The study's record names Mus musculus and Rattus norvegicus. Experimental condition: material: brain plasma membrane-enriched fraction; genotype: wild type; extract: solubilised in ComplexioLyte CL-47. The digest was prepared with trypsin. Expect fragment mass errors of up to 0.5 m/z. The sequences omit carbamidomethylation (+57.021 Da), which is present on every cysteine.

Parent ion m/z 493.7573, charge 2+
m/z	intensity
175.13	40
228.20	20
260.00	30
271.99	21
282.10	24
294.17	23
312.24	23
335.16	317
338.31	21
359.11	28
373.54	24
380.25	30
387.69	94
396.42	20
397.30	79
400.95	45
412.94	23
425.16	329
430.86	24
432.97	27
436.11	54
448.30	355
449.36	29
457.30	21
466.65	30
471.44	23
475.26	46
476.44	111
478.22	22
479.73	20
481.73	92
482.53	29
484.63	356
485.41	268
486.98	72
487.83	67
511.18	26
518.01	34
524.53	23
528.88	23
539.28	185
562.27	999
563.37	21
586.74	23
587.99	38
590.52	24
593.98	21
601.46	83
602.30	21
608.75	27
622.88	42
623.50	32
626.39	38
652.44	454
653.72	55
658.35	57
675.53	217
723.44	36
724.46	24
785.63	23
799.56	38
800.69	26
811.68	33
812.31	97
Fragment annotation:
- y1, 175.13
- y2, 335.16
- y3, 448.30
- y4, 562.27
- y5, 675.53
- y6^2, 387.69
- b3, 312.24
- b4, 425.16
- b5, 539.28
- b6, 652.44
- b7, 812.31
- y5-NH3, 658.35
- b3-H2O, 294.17
- p-H2O^2, 484.63
- y3 isotope, 449.36
- y4 isotope, 563.37
Peptide matches:
1) (-17.03)-QTVINICR (firm, 99%)
Modifications: cyclisation to pyroglutamate on the N-terminus; Elemental formula: C41H71N13O13S; Theoretical neutral mass: 985.5015 Da; Mass error: -1.5 ppm; Intensity explained: 65%; Backbone bonds with an ion: 6 of 7; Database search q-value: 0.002; Order taken from the database: Q1-T2